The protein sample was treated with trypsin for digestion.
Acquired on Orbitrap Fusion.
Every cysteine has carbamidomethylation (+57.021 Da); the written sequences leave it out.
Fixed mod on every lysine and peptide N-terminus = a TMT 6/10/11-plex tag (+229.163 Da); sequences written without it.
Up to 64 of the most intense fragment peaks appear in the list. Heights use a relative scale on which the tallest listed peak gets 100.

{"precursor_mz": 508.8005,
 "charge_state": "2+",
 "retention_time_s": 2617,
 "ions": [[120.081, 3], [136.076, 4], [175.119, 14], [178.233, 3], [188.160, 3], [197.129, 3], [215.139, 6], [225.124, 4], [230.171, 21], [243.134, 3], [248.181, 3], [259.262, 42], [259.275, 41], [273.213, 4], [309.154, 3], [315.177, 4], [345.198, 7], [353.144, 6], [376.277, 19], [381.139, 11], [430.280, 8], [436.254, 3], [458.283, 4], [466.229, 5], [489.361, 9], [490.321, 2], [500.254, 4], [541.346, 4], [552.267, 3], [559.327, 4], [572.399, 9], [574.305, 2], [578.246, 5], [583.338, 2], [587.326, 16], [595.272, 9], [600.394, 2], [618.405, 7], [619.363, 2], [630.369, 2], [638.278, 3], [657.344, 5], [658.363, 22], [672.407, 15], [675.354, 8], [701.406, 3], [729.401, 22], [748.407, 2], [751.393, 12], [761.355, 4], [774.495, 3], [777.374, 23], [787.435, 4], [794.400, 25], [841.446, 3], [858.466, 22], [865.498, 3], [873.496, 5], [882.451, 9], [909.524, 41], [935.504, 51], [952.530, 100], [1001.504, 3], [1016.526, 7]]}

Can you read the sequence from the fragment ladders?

Given a precursor m/z of 508.8005 and a charge of 2+, the neutral mass equals 1015.586 Da.

y series | from C-terminus | start H2O + H+ (19.018):
y1 175.119: +156.101 = R
y? 430.280: +255.161 = a gap consistent with R + V
y? 559.327: +129.047 = E
y? 672.407: +113.080 = L/I
The gap from the last y ion to the whole peptide (MH+) is 344.19, which corresponds to D with the terminal +229.16

With a proton (1.007) as the starting point, the b ladder from the N-terminus reads:
b1 345.198: +344.191 = D with the terminal +229.16
b2 458.283: +113.085 = L/I
b3 587.326: +129.043 = E
b4 658.363: +71.037 = A
b5 729.401: +71.038 = A
MH+ - H2O - last b ion: 269.18 = a gap consistent with L/I + R

Between the cleavages of b 729.401 and y 175.119, by the precursor mass: 113.08 = L/I

The assignment is DIEAALR, and calculation gives its mass as 1015.586 Da. The steps do not tell L from I, so the letters chosen there are not shown by the ladders.

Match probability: 99%
Peak assignments: y1 = 175.12; cleaved tag = 230.17; b1 = 345.20; y4 = 430.28; b2 = 458.28; y5 = 559.33; b3 = 587.33; a4 = 630.37; b4 = 658.36; y6 = 672.41; a5 = 701.41; b5 = 729.40